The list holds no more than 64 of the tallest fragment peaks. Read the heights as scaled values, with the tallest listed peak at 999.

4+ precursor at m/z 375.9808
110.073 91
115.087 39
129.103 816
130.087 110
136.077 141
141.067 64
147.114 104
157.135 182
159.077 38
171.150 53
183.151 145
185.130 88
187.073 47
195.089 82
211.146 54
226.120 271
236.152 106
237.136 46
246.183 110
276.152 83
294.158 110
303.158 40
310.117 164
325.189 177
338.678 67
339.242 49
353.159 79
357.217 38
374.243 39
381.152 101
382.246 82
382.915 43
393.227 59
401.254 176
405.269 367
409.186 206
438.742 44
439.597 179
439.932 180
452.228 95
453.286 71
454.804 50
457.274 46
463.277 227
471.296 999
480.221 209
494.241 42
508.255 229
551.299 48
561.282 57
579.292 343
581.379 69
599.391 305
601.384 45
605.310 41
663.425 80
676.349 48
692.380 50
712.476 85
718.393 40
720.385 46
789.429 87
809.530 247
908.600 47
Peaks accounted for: {"immonium H": 110.073, "y(1)-H2O": 129.103, "y(1)-NH3": 130.087, "y(1)": 147.114, "a(2)": 157.135, "AN[+0.9840]-CO internal": 159.077, "PI-CO internal": 183.151, "b(2)": 185.130, "AN[+0.9840] internal": 187.073, "GH internal": 195.089, "PI internal": 211.146, "PQ internal": 226.120, "y(4)(2+)": 236.152, "HV internal": 237.136, "y(2)": 246.183, "GHV internal": 294.158, "N[+0.9840]GH internal": 310.117, "PQV internal": 325.189, "PIK internal": 339.242, "y(3)-NH3": 357.217, "y(3)": 374.243, "AN[+0.9840]GH internal": 381.152, "y(10)(3+)": 382.246, "GHVV internal": 393.227, "y(11)(3+)": 401.254, "y(7)(2+)": 405.269, "N[+0.9840]GHV internal": 409.186, "y(12)(3+)": 439.597, "y(12)(3+)+i": 439.932, "y(4)-H2O": 453.286, "y(8)(2+)": 454.804, "y(13)(3+)": 463.277, "y(4)": 471.296, "b(5)": 494.241, "y(5)": 599.391, "y(11)(2+)": 601.384, "PIKPQV internal": 663.425, "b(7)": 692.380, "y(6)": 712.476, "b(8)": 789.429, "y(7)": 809.530, "y(8)": 908.600}
Best match: LAN[+0.9840]GHVVPIKPQVK
How sure: high
Elemental formula: C69H117N19O18 | Error: +7.8 ppm | Intensity explained: 77% | Backbone bonds with an ion: 13 of 13 | Order not fixed by the main ion series: none

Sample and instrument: Sample: Homo sapiens. Dissociation method: HCD.